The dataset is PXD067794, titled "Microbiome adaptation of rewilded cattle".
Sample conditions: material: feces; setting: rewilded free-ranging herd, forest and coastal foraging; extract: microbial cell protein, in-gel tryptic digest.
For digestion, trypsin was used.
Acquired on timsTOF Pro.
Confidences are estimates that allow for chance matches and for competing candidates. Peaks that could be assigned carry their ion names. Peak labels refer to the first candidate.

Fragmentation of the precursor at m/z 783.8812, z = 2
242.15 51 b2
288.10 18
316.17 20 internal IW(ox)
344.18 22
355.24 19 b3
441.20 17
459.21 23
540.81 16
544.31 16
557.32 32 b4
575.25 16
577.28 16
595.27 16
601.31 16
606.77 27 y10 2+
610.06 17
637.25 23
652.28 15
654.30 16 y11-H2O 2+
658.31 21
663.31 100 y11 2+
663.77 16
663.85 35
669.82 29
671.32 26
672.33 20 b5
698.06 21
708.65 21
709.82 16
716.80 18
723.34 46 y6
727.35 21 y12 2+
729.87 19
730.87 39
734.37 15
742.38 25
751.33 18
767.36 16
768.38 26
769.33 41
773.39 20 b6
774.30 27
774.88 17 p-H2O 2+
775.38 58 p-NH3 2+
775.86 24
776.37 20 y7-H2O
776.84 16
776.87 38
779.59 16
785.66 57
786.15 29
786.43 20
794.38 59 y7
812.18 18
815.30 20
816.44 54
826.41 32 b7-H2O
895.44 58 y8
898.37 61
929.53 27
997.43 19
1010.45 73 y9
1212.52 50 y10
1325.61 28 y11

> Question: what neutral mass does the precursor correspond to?
1565.748 Da, i.e. (m/z − 1.00728) × 2.

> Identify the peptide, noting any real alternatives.
LQIW(ox)DTAGQESFR (prob. 90%)

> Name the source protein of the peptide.
RAB2A, member RAS onco family (RAB2A, A0A3Q1MHX8), residues 57 to 69; it is shared, with other genes numbering 1.

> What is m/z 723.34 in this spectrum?
That's y6 at m/z 723.34, in other words the last 6 residues (GQESFR), charge 1+.

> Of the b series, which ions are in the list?
b2, b3, b4, b5 and b6.